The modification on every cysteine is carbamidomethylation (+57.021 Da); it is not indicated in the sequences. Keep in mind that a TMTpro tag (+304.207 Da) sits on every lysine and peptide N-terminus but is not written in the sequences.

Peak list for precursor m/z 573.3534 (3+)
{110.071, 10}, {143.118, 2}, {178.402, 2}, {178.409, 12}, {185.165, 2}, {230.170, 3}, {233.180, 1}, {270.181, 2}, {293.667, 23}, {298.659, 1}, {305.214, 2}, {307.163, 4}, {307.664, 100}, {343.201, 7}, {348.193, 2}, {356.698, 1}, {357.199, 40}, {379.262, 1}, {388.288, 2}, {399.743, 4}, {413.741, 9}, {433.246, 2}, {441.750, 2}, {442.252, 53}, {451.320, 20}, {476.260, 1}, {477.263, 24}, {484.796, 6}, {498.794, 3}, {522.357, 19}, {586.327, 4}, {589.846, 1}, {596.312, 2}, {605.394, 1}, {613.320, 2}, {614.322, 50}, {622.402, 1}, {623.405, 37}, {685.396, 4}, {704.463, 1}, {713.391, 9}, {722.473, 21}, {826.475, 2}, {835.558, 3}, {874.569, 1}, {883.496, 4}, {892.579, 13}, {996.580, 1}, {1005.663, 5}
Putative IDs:
1. GDHVIGIVTAK: secure
PTMs: only the fixed ones
Chemical formula: C65[13C]14H134N16[15N]4O21
Monoisotopic mass: 1717.0384 Da
Share of listed intensity explained: 86%
Bonds covered: 9 of 10
Measured neutral mass: 1717.038 Da
Order taken from the database: G1-D2
Interpreted peaks: 451.320 is y1+, 522.357 is y2+, 623.405 is y3+, 722.473 is y4+, 835.558 is y5+, 892.579 is y6+, 1005.663 is y7+, 477.263 is b2+, 614.322 is b3+, 307.664 is b3++, 713.391 is b4+, 357.199 is b4++, 826.475 is b5+, 413.741 is b5++, 883.496 is b6+, 442.252 is b6++, 996.580 is b7+, 498.794 is b7++, 605.394 is y3-H2O+, 704.463 is y4-H2O+, 874.569 is y6-H2O+, 596.312 is b3-H2O+, 298.659 is b3-H2O++, 348.193 is b4-H2O++, 433.246 is b6-H2O++, 589.846 is b9-H2O++, 586.327 is a3+, 685.396 is a4+, 270.181 is int VIG, 110.071 is immonium H, 305.214 is tag ion

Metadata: The biological material was derived from Homo sapiens. Cleaved with trypsin. The peptide ions were fragmented by HCD; the mass spectrometer was Orbitrap Fusion Lumos.